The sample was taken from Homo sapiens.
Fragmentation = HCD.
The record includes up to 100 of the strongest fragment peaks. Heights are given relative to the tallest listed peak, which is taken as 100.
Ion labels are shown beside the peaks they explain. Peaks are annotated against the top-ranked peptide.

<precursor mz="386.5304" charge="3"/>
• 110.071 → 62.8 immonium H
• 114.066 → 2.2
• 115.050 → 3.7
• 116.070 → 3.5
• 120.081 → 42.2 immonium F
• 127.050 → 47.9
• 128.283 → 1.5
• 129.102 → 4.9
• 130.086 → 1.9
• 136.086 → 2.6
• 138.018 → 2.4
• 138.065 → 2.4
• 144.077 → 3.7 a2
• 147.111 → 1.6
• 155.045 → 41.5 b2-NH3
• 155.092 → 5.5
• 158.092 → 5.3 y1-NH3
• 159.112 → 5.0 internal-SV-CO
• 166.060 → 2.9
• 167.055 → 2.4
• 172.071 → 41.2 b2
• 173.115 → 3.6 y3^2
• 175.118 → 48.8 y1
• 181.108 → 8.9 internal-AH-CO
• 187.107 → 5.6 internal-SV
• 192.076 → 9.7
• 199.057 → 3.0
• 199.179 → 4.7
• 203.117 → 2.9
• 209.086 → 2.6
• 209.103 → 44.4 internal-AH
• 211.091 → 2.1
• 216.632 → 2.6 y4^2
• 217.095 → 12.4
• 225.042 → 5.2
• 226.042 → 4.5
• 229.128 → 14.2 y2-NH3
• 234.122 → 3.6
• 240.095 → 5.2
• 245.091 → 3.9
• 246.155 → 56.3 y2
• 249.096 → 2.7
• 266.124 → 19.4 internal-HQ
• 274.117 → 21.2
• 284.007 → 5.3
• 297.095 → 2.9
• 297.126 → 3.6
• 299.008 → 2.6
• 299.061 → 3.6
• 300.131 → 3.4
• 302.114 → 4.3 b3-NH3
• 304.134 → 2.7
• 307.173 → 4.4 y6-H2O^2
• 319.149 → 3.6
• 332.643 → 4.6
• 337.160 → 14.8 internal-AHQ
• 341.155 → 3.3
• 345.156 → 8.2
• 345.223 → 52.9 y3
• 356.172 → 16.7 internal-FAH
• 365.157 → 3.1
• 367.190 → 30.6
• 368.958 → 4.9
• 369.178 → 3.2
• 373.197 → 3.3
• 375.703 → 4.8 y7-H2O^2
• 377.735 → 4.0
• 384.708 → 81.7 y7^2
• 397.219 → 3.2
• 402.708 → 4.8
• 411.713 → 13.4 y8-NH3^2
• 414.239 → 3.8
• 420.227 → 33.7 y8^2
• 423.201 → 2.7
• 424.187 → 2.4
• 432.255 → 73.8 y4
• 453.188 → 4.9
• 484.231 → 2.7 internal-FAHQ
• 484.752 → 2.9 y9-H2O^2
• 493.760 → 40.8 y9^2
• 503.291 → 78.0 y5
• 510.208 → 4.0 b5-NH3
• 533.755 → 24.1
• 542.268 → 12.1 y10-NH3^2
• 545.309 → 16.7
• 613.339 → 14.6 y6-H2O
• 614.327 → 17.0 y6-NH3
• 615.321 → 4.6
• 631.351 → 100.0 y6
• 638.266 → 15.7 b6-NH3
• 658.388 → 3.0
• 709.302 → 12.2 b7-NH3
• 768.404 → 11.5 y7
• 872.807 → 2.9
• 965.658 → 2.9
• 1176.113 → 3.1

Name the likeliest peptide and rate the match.
GNFAHQASVAR
Estimated confidence: 0.99

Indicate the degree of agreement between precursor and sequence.
That is an error of -3.8 ppm, since the calculated m/z is 386.5319.

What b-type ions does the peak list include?
b2.